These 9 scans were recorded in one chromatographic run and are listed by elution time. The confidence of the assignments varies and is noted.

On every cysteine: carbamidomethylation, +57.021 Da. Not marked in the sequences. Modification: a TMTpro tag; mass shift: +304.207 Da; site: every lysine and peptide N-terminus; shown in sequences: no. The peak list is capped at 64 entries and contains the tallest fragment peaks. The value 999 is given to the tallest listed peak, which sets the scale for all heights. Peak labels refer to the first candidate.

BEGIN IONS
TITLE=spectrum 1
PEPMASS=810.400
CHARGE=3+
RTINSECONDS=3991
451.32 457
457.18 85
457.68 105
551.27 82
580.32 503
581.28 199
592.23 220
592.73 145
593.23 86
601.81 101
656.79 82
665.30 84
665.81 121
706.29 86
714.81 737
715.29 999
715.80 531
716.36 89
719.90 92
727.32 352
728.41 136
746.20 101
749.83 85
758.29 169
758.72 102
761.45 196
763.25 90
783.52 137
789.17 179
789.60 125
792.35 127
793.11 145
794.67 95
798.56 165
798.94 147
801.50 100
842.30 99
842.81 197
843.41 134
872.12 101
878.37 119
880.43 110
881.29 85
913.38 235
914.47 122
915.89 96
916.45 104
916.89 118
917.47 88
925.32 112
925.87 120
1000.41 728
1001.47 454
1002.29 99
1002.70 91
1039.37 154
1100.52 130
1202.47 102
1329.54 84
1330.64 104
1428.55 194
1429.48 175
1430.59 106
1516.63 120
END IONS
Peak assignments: 451.32 -> y1 | 580.32 -> y2 | 727.32 -> y3 | 913.38 -> y4 | 457.18 -> y4++ | 1000.41 -> y5 | 746.20 -> y9++ | 880.43 -> b5 | 1329.54 -> b9 | 665.30 -> b9++ | 1428.55 -> b10 | 715.29 -> b10++ | 758.29 -> b11++ | 925.32 -> b13++ | 592.23 -> b8-H2O++ | 842.30 -> b12-H2O++ | 915.89 -> b13-H2O++ | 581.28 -> y2 13C | 728.41 -> y3 13C | 914.47 -> y4 13C | 1001.47 -> y5 13C | 1429.48 -> b10 13C
ID: GTCEQGTYQVSWM[+15.9949]EK picked at isotope +1
Est. probability: 55%
Not ruled out: GTCEQ[+0.9840]GTYQVSWM[+15.9949]EK, 45%
A deamidated peptide is hard to tell from a heavier isotope of the unmodified one.

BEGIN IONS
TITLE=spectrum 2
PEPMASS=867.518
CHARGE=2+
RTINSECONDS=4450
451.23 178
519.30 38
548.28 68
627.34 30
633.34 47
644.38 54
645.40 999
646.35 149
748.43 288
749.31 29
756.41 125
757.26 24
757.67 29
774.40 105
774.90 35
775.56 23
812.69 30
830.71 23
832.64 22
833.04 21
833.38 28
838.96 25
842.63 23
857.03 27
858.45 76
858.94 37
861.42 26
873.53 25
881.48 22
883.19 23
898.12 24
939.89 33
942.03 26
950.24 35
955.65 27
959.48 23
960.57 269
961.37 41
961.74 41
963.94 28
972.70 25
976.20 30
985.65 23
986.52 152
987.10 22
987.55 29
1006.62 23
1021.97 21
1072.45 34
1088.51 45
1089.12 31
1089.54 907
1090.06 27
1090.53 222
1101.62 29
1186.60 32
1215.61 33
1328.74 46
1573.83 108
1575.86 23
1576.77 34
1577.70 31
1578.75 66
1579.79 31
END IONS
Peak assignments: 451.23 -> y1 | 548.28 -> y2 | 645.40 -> y3 | 774.40 -> y4 | 873.53 -> y5 | 986.52 -> y6 | 1101.62 -> y7 | 1215.61 -> y8 | 1328.74 -> y9 | 519.30 -> b2 | 633.34 -> b3 | 748.43 -> b4 | 861.42 -> b5 | 960.57 -> b6 | 1089.54 -> b7 | 1186.60 -> b8 | 627.34 -> y3-H2O | 756.41 -> y4-H2O | 1072.45 -> b7-NH3 | 858.45 -> precursor-H2O++ | 646.35 -> y3 13C | 749.31 -> b4 13C | 757.26 -> y4-H2O 13C
ID: TINDLVEPPK
Est. probability: 99%
Modified residues: only the fixed ones | Chemical formula: C66[13C]14H134N14[15N]4O23 | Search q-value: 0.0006 | Peptide ends: one end was not made by the enzyme | Stretches of unproven order: none

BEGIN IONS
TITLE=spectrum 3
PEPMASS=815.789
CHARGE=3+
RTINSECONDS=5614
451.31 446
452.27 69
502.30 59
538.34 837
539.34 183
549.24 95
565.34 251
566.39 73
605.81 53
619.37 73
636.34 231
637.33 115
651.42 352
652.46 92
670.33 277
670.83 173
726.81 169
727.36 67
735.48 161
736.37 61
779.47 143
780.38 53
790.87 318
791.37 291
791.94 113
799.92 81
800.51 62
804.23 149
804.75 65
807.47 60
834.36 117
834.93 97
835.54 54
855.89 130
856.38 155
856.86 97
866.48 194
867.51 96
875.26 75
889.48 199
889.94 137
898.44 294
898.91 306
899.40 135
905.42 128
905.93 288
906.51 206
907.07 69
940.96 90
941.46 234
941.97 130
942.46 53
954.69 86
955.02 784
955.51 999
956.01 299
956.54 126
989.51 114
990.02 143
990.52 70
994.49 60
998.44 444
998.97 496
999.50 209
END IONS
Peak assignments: 451.31 -> y1 | 565.34 -> y2 | 636.34 -> y3 | 735.48 -> y4 | 898.44 -> b5 | 670.33 -> b9++ | 905.93 -> b13++ | 941.46 -> b14++ | 998.44 -> b15++ | 619.37 -> y3-NH3 | 502.30 -> b2-H2O | 855.89 -> b12++ or y12++ | 452.27 -> y1 13C | 566.39 -> y2 13C | 637.33 -> y3 13C | 736.37 -> y4 13C
ID: SQTNYVLQTEELVANK
Est. probability: 70%

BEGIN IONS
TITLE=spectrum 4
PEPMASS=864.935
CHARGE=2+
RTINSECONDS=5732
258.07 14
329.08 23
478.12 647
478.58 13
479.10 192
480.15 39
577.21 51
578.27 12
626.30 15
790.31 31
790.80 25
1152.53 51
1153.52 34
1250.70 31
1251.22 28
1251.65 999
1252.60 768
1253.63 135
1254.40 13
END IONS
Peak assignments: 478.12 -> y4 | 577.21 -> y5 | 1152.53 -> b9 | 1251.65 -> b10 | 578.27 -> y5 13C | 1153.52 -> b9 13C | 1252.60 -> b10 13C
ID: VFVGATDSAVPCAM
Est. probability: 60%

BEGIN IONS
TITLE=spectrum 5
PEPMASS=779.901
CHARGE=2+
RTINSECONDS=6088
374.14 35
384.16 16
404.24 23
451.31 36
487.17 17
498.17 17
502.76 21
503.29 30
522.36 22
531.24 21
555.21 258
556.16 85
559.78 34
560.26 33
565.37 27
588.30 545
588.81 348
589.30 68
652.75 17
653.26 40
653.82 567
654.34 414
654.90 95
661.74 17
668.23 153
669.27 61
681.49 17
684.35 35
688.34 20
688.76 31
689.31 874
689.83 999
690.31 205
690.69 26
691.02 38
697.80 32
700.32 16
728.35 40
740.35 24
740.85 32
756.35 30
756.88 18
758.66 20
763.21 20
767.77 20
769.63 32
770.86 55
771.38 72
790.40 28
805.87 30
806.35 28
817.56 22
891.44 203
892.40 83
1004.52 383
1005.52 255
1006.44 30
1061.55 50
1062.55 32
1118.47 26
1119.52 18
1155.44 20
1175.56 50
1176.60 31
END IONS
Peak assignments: 384.16 -> y3 | 498.17 -> y5 | 555.21 -> y6 | 668.23 -> y7 | 1155.44 -> y11 | 404.24 -> b1 | 891.44 -> b5 | 1004.52 -> b6 | 1061.55 -> b7 | 1118.47 -> b8 | 1175.56 -> b9 | 770.86 -> precursor-H2O++ | 556.16 -> y6 13C | 669.27 -> y7 13C | 892.40 -> b5 13C | 1005.52 -> b6 13C | 1062.55 -> b7 13C | 1119.52 -> b8 13C | 1176.60 -> b9 13C
ID: VNEMIIGGGMAY
Est. probability: 90%
Modified residues: only the fixed ones | Chemical formula: C62[13C]7H112N14[15N]2O20S2 | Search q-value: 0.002 | Peptide ends: one end was not made by the enzyme | Stretches of unproven order: N2-I5, M10-Y12

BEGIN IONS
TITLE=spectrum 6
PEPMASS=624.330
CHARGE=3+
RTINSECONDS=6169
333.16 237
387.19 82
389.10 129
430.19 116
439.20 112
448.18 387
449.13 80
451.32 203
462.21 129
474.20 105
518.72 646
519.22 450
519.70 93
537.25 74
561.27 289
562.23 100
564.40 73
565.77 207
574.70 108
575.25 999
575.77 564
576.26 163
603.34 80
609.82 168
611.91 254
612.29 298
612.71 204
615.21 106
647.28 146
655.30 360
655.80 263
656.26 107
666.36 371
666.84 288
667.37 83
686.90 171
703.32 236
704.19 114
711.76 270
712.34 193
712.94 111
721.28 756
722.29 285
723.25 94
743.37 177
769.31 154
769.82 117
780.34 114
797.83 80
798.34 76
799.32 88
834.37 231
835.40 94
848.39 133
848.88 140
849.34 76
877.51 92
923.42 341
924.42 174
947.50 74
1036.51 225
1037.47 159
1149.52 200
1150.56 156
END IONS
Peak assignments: 333.16 -> y3 | 448.18 -> y4 | 561.27 -> y5 | 721.28 -> y6 | 834.37 -> y7 | 947.50 -> y8 | 474.20 -> y8++ | 612.29 -> y10++ | 647.28 -> b3 | 923.42 -> b5 | 1036.51 -> b6 | 518.72 -> b6++ | 1149.52 -> b7 | 575.25 -> b7++ | 655.30 -> b8++ | 711.76 -> b9++ | 769.31 -> b10++ | 797.83 -> b11++ | 848.88 -> b12++ | 430.19 -> y4-H2O | 449.13 -> y4 13C | 562.23 -> y5 13C | 722.29 -> y6 13C | 835.40 -> y7 13C | 924.42 -> b5 13C | 1037.47 -> b6 13C | 1150.56 -> b7 13C
ID: LNDFELLCLDGTR picked at isotope +1
Est. probability: 99%
Modified residues: only the fixed ones | Chemical formula: C75[13C]7H133N19[15N]2O26S | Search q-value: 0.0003 | Stretches of unproven order: L1-D3, F4-E5

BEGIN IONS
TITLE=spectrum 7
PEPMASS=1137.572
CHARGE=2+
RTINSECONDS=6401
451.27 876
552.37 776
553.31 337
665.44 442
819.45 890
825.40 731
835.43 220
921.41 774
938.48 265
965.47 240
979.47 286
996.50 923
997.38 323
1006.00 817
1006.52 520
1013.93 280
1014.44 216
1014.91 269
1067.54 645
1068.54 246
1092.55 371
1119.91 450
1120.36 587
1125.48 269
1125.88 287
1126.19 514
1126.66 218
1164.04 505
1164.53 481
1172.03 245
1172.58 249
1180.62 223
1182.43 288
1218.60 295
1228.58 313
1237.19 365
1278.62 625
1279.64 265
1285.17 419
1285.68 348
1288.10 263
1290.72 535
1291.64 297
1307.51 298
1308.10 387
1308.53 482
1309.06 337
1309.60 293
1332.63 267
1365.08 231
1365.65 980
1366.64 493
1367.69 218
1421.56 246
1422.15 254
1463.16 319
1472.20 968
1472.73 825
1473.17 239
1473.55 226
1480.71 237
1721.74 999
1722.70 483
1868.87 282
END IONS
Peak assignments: 996.50 -> y8 | 1182.43 -> y10 | 1366.64 -> y12 | 1721.74 -> y15 | 1868.87 -> y16 | 979.47 -> b6 | 1092.55 -> b7 | 1278.62 -> b9 | 997.38 -> y8 13C | 1279.64 -> b9 13C | 1367.69 -> y12 13C | 1722.70 -> y15 13C
ID: TFPEEAIADLSVNMYNR
Est. probability: 80%

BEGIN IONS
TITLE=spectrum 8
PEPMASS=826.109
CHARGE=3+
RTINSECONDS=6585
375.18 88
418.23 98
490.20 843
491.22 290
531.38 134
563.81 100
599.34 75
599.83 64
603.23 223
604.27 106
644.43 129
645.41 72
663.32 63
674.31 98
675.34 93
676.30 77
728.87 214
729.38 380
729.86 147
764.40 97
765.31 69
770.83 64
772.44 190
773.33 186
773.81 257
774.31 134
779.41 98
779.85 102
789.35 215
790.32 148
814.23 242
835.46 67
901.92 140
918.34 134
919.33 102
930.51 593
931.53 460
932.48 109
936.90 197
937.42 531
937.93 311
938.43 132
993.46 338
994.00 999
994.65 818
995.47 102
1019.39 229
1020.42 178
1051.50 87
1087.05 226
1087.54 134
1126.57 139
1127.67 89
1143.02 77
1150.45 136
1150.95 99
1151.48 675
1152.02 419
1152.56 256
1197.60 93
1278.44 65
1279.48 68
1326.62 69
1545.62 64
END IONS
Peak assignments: 375.18 -> y3 | 490.20 -> y4 | 603.23 -> y5 | 674.31 -> y6 | 789.35 -> y7 | 918.34 -> y8 | 1019.39 -> y9 | 1150.45 -> y10 | 1278.44 -> y11 | 1545.62 -> y14 | 773.81 -> y14++ | 418.23 -> b1 | 531.38 -> b2 | 644.43 -> b3 | 772.44 -> b4 | 930.51 -> b6 | 1126.57 -> b8 | 563.81 -> b8++ | 1197.60 -> b9 | 599.34 -> b9++ | 663.32 -> b10++ | 729.38 -> b11++ | 779.85 -> b12++ | 901.92 -> b14++ | 937.42 -> b15++ | 994.00 -> b16++ | 1051.50 -> b17++ | 1087.05 -> b18++ | 1151.48 -> b19++ | 764.40 -> y14-H2O++ | 491.22 -> y4 13C | 604.27 -> y5 13C | 645.41 -> b3 13C | 1020.42 -> y9 13C | 1127.67 -> b8 13C
ID: ILLQGTPVAQMTEDAIDAER picked at isotope +1
Est. probability: 95%
Modified residues: only the fixed ones | Chemical formula: C100[13C]7H180N26[15N]2O36S | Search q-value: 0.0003 | Stretches of unproven order: G5-T6, P7-V8

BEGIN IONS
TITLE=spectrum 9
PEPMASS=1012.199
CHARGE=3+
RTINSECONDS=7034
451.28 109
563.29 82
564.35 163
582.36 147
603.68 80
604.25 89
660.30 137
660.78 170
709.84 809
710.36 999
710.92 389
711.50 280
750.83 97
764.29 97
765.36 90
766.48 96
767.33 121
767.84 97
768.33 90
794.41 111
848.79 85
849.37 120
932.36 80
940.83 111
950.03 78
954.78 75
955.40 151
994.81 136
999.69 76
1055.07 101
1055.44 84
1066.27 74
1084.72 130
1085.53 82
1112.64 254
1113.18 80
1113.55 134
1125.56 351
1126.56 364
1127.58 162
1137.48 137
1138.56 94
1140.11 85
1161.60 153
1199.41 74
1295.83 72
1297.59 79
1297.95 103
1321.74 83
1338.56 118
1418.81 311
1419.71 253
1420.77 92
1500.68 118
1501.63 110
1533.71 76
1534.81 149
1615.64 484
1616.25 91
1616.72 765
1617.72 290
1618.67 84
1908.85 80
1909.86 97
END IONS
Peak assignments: 451.28 -> y1 | 582.36 -> y2 | 766.48 -> y4 | 1125.56 -> y7 | 563.29 -> y7++ | 1418.81 -> y10 | 710.36 -> y10++ | 1533.71 -> y11 | 767.33 -> y11++ | 849.37 -> y12++ | 764.29 -> b4 | 1137.48 -> b7 | 1500.68 -> b10 | 750.83 -> b10++ | 1615.64 -> b11 | 1908.85 -> b14 | 955.40 -> b14++ | 564.35 -> y2-H2O | 1126.56 -> y17-H2O++ | 1321.74 -> y9 or y20++ | 1138.56 -> b7 13C | 1419.71 -> y10 13C | 1501.63 -> b10 13C | 1909.86 -> b14 13C
ID: SQEDPYLSIYDPPVPDFAIMK picked at isotope +1
Est. probability: 98%
Modified residues: only the fixed ones | Chemical formula: C128[13C]14H215N25[15N]4O41S | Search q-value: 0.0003 | Species: Macaca mulatta | Stretches of unproven order: S1-D4, P5-L7, S8-I9, P12-V14, P15-F17, A18-I19

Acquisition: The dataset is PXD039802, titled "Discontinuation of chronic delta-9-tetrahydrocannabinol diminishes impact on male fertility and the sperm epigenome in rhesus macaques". The sample originates from Macaca mulatta. Digested with trypsin. Instrument of acquisition: Orbitrap Fusion. Fragments were measured at unit resolution, so match them within 0.5 m/z.